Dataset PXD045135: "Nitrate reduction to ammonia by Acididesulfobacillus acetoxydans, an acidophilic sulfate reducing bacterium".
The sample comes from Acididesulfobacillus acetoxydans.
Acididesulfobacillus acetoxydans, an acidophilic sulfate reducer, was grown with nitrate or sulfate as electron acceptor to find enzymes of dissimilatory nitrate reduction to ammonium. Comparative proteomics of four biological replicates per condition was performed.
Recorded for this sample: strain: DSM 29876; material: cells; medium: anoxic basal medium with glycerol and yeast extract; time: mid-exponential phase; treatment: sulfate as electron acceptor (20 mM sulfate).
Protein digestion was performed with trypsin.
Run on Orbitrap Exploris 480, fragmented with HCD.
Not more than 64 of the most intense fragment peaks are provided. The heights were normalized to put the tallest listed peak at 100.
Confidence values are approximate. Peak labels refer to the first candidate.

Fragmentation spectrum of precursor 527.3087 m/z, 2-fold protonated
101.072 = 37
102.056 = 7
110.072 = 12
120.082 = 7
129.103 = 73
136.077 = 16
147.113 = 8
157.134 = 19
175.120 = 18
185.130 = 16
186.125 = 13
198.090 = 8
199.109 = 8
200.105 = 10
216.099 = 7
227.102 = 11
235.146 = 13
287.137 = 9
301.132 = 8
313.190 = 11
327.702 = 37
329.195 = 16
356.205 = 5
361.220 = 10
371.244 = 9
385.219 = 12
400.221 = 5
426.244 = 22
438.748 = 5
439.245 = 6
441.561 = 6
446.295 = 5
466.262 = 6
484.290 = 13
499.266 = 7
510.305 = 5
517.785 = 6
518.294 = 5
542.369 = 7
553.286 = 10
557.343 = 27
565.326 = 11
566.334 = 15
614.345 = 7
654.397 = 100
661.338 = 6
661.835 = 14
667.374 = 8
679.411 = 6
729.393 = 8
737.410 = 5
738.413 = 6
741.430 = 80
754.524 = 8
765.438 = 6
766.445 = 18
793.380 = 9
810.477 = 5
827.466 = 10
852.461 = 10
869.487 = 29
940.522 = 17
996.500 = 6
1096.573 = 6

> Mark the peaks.
- y6, 654.397
- y7, 741.430
- y6(2+), 327.702
- Imm-Q, 101.072
- y8, 869.487
- y5, 557.343
- y8-18(2+), 426.244
- a2, 157.134
- y1, 175.120
- y9, 940.522
- b2, 185.130
- b3, 313.190
- AQ internal, 200.105
- y8-17, 852.461
- y3, 361.220
- AQS internal, 287.137
- QS-18 internal, 198.090
- QS internal, 216.099
- b4, 400.221

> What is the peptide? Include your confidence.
{"IAQSPPVSVR": "secure, 99%"}

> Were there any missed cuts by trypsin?
No, none.

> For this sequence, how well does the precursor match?
We calculate m/z 527.3062, so the error is +4.7 ppm.

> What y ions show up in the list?
y1, y3, y5, y6, y7, y8 and y9.